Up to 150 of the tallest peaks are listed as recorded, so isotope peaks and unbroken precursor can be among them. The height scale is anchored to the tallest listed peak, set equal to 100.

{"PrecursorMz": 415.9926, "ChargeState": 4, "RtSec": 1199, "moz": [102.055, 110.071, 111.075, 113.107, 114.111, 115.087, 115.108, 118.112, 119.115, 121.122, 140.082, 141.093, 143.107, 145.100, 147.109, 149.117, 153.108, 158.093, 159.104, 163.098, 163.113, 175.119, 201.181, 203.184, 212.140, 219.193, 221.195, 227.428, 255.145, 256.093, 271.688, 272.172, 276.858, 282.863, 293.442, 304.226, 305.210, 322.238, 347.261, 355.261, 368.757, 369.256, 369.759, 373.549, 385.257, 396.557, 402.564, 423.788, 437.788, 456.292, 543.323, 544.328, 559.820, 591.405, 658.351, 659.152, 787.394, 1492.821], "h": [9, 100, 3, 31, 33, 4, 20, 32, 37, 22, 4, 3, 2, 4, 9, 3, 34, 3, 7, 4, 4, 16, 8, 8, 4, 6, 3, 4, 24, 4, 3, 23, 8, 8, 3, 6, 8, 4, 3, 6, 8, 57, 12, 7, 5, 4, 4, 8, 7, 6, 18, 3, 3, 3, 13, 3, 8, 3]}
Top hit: (+304.21)-K(+304.21)HEDSAIPR
Estimated confidence: very strong, 99%
Chemical formula: C58[13C]14H121N21[15N]2O21
Theoretical neutral mass: 1659.9518 Da
Bond coverage: 8 of 8
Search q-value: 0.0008
Precursor neutral mass: 1659.941 Da
Explained peaks:
102.055 → immonium E
110.071 → immonium H
111.075 → immonium H M+1
113.107 → tag reporter
114.111 → tag reporter
115.108 → tag reporter
118.112 → tag reporter
119.115 → tag reporter
121.122 → tag reporter
158.093 → y1-NH3
175.119 → y1
255.145 → y2-NH3
272.172 → y2
305.210 → intact tag
369.256 → b1(2+)
369.759 → b1(2+) M+1
373.549 → b4(3+)
385.257 → y3
402.564 → b5(3+)
437.788 → b2(2+)
456.292 → y4
543.323 → y5
544.328 → y5 M+1
559.820 → b4(2+)
658.351 → y6
787.394 → y7

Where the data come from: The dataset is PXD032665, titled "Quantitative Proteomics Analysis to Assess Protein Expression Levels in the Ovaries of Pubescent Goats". The specimen is from Capra hircus. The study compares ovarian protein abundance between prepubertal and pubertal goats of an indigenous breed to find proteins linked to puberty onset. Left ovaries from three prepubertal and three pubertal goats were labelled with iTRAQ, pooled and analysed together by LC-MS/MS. Conditions of this sample: strain: Anhui white goat; material: ovary; itraq mix: prepubertal and pubertal ovaries. For digestion, trypsin was used. Instrument for these spectra: Q Exactive HF.